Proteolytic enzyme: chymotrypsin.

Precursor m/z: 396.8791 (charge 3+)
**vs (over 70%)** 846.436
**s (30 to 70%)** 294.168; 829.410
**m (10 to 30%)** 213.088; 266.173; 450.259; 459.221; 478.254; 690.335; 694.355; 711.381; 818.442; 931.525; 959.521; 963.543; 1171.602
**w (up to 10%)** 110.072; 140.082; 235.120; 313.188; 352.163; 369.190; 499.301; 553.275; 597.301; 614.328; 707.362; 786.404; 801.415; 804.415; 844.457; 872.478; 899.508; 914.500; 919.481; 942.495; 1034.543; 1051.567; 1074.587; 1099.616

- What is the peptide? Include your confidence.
  1. HRPSPDRLPN: 0.99

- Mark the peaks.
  {"499.301": "y4", "614.328": "y5", "711.381": "y6", "1051.567": "y9", "294.168": "b2", "478.254": "b4", "690.335": "b6", "846.436": "b7", "959.521": "b8", "213.088": "y2-17", "597.301": "y5-17", "694.355": "y6-17", "1034.543": "y9-17", "829.410": "b7-17", "942.495": "b8-17", "266.173": "a2", "450.259": "a4", "818.442": "a7", "931.525": "a8", "369.190": "internal PDR", "553.275": "internal PSPDR", "110.072": "Imm-H"}

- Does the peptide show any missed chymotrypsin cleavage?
  Zero missed sites.